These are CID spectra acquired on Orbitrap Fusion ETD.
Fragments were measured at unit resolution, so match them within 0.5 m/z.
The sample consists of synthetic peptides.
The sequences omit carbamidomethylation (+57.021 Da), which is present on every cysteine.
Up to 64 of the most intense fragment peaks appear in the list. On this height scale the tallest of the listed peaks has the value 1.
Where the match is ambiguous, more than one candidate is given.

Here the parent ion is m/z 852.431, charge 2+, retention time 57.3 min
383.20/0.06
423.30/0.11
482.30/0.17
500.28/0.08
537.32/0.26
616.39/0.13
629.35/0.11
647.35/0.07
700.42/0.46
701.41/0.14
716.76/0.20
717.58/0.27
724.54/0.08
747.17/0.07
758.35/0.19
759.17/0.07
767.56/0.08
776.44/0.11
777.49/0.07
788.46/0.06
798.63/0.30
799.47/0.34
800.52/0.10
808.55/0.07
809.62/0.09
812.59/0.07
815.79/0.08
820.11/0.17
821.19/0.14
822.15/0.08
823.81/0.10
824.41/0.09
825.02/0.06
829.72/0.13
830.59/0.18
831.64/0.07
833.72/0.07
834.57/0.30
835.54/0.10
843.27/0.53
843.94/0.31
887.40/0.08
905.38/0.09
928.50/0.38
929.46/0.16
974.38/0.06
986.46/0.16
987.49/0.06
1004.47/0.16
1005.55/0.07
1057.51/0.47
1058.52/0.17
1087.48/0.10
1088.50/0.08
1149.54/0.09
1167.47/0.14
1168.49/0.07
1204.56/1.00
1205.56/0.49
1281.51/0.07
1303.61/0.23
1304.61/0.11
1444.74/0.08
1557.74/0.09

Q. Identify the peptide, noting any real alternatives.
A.
- LGTEVFEEVYNYLK: secure, 99%

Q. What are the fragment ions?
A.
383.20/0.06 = b4-H2O+
423.30/0.11 = y3+
482.30/0.17 = b5-H2O+
500.28/0.08 = b5+
537.32/0.26 = y4+
616.39/0.13 = ?
629.35/0.11 = b6-H2O+
647.35/0.07 = b6+
700.42/0.46 = y5+
701.41/0.14 = y5+ M+1
716.76/0.20 = y11++
717.58/0.27 = ?
724.54/0.08 = ?
747.17/0.07 = ?
758.35/0.19 = b7-H2O+
759.17/0.07 = b7-H2O+ M+1
767.56/0.08 = y12++
776.44/0.11 = b7+
777.49/0.07 = b7+ M+1
788.46/0.06 = ?
798.63/0.30 = ?
799.47/0.34 = y6+
800.52/0.10 = y6+ M+1
808.55/0.07 = ?
809.62/0.09 = ?
812.59/0.07 = ?
815.79/0.08 = ?
820.11/0.17 = ?
821.19/0.14 = ?
822.15/0.08 = ?
823.81/0.10 = ?
824.41/0.09 = ?
825.02/0.06 = ?
829.72/0.13 = ?
830.59/0.18 = ?
831.64/0.07 = ?
833.72/0.07 = ?
834.57/0.30 = ?
835.54/0.10 = ?
843.27/0.53 = precursor-H2O++
843.94/0.31 = ?
887.40/0.08 = b8-H2O+
905.38/0.09 = b8+
928.50/0.38 = y7+
929.46/0.16 = y7+ M+1
974.38/0.06 = ?
986.46/0.16 = b9-H2O+
987.49/0.06 = ?
1004.47/0.16 = b9+
1005.55/0.07 = b9+ M+1
1057.51/0.47 = y8+
1058.52/0.17 = y8+ M+1
1087.48/0.10 = ?
1088.50/0.08 = ?
1149.54/0.09 = b10-H2O+
1167.47/0.14 = b10+
1168.49/0.07 = b10+ M+1
1204.56/1.00 = y9+
1205.56/0.49 = y9+ M+1
1281.51/0.07 = b11+
1303.61/0.23 = y10+
1304.61/0.11 = y10+ M+1
1444.74/0.08 = b12+
1557.74/0.09 = b13+

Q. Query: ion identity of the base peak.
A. The signal at m/z 1204.56 is annotated y9+: the last 9 residues (FEEVYNYLK), charge 1+.

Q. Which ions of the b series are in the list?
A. b5, b6, b7, b8, b9, b10, b11, b12 and b13.

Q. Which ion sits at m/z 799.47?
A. At m/z 799.47 the ion is y6+, which denotes the last 6 residues (VYNYLK), charge 1+.

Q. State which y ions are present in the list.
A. y3, y4, y5, y6, y7, y8, y9, y10, y11 and y12.